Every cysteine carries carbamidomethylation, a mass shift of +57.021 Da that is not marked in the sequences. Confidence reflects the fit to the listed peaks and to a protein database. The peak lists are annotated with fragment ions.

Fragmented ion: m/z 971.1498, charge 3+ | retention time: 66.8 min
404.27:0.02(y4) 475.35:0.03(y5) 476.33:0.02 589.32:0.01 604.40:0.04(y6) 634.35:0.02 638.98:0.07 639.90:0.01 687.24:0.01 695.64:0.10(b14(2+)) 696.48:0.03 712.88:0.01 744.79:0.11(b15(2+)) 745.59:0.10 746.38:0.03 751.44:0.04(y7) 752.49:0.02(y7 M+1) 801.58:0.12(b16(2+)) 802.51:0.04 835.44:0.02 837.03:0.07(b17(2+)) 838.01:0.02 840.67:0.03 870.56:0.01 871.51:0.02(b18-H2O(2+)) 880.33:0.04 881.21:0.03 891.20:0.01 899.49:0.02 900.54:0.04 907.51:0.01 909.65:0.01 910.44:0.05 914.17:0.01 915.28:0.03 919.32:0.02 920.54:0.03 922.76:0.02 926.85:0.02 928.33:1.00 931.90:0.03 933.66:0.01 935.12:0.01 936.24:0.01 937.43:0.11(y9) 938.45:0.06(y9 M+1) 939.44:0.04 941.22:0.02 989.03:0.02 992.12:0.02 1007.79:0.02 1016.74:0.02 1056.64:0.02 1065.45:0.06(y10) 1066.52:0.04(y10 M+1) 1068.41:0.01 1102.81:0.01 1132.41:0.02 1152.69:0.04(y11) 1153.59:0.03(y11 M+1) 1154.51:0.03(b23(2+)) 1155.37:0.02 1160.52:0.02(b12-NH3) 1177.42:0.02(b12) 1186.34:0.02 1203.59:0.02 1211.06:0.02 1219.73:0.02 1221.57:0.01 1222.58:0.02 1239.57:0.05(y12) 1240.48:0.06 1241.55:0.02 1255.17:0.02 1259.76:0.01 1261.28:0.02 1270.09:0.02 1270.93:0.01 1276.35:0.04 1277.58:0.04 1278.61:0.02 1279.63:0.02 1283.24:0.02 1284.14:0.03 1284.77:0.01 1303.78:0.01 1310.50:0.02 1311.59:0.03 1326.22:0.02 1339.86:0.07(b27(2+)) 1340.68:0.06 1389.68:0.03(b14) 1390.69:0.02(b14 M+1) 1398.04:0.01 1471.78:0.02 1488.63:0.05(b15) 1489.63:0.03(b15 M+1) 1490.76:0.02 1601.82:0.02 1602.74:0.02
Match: NM[Oxidation]ITGTSQADAAVLVIASSQGEFEAGISK
Posterior probability: 99%
Modifications: oxidation on M2; Formula: C123H203N33O46S; Monoisotopic mass: 2910.4281 Da; Source protein: Elongation factor 1-alpha (Ef-1-alpha) (TCDM_04654, V5DGZ5); Protein's organism: Trypanosoma cruzi; Observed mass: 2910.428 Da

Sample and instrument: Origin (species): Trypanosoma cruzi Dm28c. The proteins had been digested by trypsin. The instrument used was LTQ Orbitrap XL ETD. Expect fragment mass errors of up to 0.5 m/z.